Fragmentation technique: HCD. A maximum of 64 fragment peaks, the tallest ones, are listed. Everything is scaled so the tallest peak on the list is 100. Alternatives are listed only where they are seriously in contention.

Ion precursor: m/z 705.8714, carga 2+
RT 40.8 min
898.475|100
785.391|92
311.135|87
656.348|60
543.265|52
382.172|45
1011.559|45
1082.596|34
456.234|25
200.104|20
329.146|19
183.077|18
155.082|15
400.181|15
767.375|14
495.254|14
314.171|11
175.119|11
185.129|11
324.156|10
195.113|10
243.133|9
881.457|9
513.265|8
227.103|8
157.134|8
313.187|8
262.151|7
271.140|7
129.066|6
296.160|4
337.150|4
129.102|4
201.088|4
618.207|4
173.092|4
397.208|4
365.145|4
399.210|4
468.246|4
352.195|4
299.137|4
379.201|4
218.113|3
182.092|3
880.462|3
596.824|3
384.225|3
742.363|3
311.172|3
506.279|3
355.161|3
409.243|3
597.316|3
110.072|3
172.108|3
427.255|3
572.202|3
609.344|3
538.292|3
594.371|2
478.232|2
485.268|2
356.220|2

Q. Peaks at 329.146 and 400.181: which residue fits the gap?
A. The spacing comes out at 71.035. That corresponds to alanine (A), residue mass 71.037.

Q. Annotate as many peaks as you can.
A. 175.119 y1 +R, 262.151 y2 +S, 399.210 y3 +H, 456.234 y4 +G, 543.265 y5 +S, 656.348 y6 +I, 785.391 y7 +E, 898.475 y8 +L, 1011.559 y9 +L, 506.279 y9^2, 1082.596 y10 +A, 201.088 b2 +EA, 329.146 b3 +Q, 400.181 b4 +A, 513.265 b5 +L, 767.375 y7-H2O, 880.462 y8-H2O, 881.457 y8-NH3, 596.824 y11-H2O^2, 597.316 y11-NH3^2, 183.077 b2-H2O, 311.135 b3-H2O, 382.172 b4-H2O, 495.254 b5-H2O, 173.092 a2, 485.268 a5, 157.134 int AL-CO, 172.108 int AQ-CO, 185.129 int AL, 200.104 int AQ, 243.133 int LE, 271.140 int AQA, 313.187 int QAL, 356.220 int LLE, 384.225 int AQAL, 427.255 int ALLE, 110.072 imm(H)

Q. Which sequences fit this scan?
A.
  EAQALLEISGHSR, probability 99%

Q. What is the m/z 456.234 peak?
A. m/z 456.234 is identified as y4, representing the last 4 residues (GHSR), charge 1+.

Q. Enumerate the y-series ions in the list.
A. y1, y2, y3, y4, y5, y6, y7, y8, y9 and y10.

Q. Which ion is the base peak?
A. The peak at m/z 898.475 belongs to y8, i.e. the last 8 residues (LEISGHSR), charge 1+.